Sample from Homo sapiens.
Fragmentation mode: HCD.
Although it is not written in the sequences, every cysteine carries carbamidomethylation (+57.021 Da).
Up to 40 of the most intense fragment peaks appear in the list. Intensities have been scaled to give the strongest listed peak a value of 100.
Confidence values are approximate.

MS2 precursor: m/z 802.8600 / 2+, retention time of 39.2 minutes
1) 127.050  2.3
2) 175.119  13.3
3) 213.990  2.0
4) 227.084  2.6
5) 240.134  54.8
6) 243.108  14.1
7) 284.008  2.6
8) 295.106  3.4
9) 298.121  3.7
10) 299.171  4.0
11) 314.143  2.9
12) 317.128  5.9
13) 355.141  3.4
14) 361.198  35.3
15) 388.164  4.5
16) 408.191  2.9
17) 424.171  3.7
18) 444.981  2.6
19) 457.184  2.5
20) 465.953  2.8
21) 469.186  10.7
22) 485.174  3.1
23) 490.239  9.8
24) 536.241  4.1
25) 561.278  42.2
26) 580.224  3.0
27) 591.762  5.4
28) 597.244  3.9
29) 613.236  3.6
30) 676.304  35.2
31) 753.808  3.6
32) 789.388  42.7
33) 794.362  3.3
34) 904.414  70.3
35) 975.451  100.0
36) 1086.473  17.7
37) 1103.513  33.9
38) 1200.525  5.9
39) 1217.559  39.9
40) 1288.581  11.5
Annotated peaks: 175.119 -> y1 +R; 361.198 -> y2 +W; 490.239 -> y3 +E; 561.278 -> y4 +A; 676.304 -> y5 +D; 789.388 -> y6 +L; 904.414 -> y7 +D; 975.451 -> y8 +A; 1103.513 -> y9 +Q; 1217.559 -> y10 +N; 1288.581 -> y11 +A; 317.128 -> b2 +[Carbamyl]-CL; 388.164 -> b3 +A; 1200.525 -> y10-NH3; 613.236 -> b5-NH3; 243.108 -> NQ internal; 299.171 -> LAN internal; 314.143 -> ANQ internal
Best match: [Carbamyl]-CLANQADLDAEWR (confident, 99%)
Modifications: carbamylation on the N-terminus; Chemical formula: C66H101N21O24S; Intensity explained: 77%; Bond coverage: 11 of 12; Organism: Homo sapiens; Neutral mass: 1603.705 Da